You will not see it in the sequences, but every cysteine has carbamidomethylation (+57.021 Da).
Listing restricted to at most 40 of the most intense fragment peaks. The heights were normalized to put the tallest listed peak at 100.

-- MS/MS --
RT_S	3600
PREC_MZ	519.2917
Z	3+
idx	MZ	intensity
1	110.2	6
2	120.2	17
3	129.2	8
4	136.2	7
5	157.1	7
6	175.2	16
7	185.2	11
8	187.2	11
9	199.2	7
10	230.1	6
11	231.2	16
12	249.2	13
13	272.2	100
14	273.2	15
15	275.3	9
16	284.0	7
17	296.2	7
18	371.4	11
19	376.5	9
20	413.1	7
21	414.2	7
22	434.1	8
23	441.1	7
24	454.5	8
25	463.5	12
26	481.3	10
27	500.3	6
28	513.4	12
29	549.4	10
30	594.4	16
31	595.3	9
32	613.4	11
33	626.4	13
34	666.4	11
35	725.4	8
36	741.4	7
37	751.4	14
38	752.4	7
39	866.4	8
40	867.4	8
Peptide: GGRPLLM(+15.99)TTLIDPR, probability 0.99
Modified residues: oxidation on M7 | Calculated monoisotopic mass: 1554.8552 Da | Precursor error: -1.2 ppm | Explained intensity: 45% | Bond coverage: 8 of 13 | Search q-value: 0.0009 | Observed mass: 1554.853 Da | Order not fixed by the main ion series: G1-R3, P4-L5, I11-D12
Marked peaks: 136.2 (b3++) | 157.1 (y1-H2O) | 175.2 (y1) | 272.2 (y2) | 371.4 (b7++) | 463.5 (b9-H2O++) | 481.3 (b5) | 500.3 (y4) | 513.4 (precursor-H2O+++) | 594.4 (b6) | 613.4 (y5) | 741.4 (b7)

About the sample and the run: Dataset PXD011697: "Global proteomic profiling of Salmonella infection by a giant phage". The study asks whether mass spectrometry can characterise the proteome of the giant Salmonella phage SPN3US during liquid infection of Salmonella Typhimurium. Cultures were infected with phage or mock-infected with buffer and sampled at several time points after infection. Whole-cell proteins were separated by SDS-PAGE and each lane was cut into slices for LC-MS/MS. The sample: organism: Salmonella enterica serovar Typhimurium; material: cells; medium: M9CA medium with glucose. The proteins had been digested by trypsin. Spectra were acquired on Orbitrap Fusion Lumos. Fragment m/z values are accurate only to about 0.5.